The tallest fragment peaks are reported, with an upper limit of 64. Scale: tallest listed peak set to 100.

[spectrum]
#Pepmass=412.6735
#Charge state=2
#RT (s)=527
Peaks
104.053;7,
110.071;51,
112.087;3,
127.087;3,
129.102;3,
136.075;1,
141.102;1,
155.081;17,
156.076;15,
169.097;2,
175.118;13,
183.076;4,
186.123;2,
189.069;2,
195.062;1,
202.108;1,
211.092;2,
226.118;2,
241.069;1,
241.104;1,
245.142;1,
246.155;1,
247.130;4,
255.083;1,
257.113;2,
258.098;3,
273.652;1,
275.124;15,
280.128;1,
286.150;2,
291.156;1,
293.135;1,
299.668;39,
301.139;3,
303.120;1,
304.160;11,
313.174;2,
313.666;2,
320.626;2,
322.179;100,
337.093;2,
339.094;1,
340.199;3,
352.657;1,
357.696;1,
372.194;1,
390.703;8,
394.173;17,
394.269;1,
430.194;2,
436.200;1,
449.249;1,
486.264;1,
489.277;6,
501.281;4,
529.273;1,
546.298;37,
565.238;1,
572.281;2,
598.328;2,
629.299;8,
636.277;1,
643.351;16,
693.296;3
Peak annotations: 175.12 is y1 +R | 436.20 is y3 +NM[Oxidation] | 565.24 is y4 +E | 636.28 is y5 +A | 693.30 is y6 +G | 189.07 is b2 +MG | 572.28 is y5-CH4SO | 629.30 is y6-CH4SO | 104.05 is imm. M | 112.09 is imm. R-NH3
Proposed peptides:
#1 MGAENM[Oxidation]R 0.90
Modified residues: oxidation on M6; Chemical formula: C30H53N11O12S2; Theoretical neutral mass: 823.3317 Da; Share of listed intensity explained: 9%

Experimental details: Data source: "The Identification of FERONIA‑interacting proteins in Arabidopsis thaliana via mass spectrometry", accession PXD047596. Material from Arabidopsis thaliana was analysed. The study aims to identify proteins that interact with the receptor-like kinase FERONIA in Arabidopsis thaliana. Proteins were immunoprecipitated from FER-GFP transgenic plants and compared with a GFP control pull-down by mass spectrometry. The protease used was trypsin. Note that the data were acquired on Q Exactive HF-X with HCD fragmentation.